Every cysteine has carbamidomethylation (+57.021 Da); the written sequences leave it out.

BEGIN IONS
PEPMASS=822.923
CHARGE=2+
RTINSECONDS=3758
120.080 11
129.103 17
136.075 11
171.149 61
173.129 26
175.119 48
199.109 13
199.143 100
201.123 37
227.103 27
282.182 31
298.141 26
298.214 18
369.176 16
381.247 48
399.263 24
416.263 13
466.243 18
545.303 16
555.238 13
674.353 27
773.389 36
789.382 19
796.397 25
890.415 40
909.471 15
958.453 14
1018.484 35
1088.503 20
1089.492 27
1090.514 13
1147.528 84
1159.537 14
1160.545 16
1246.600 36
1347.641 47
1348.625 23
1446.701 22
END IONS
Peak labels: [(175.119, "y1 +R"), (416.263, "y3 +LQ"), (545.303, "y4 +E"), (674.353, "y5 +E"), (789.382, "y6 +D"), (890.415, "y7 +T"), (1018.484, "y8 +Q"), (1147.528, "y9 +E"), (1246.600, "y10 +V"), (1347.641, "y11 +T"), (1446.701, "y12 +V"), (773.389, "y13^2 +V"), (199.143, "b2 +VV"), (298.214, "b3 +V"), (399.263, "b4 +T"), (381.247, "b4-H2O"), (171.149, "a2"), (173.129, "internal-VT-CO"), (201.123, "internal-VT")]
Top candidate: VVVTVEQTDEELQR
P(correct): 99%
Other contenders: none close
Formula: C69H117N19O27
Theoretical neutral mass: 1643.8366 Da
Intensity explained: 68%
Source protein: Serine palmitoyltransferase 1 (Sptlc1, D4A2H2)
Species: Rattus norvegicus
Precursor neutral mass: 1643.831 Da
Order not fixed by the main ion series: L12-Q13

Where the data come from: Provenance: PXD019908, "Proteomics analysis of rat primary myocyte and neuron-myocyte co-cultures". Material from Rattus norvegicus was analysed. Protease for the digest: trypsin. What were the spectra measured on? Q Exactive.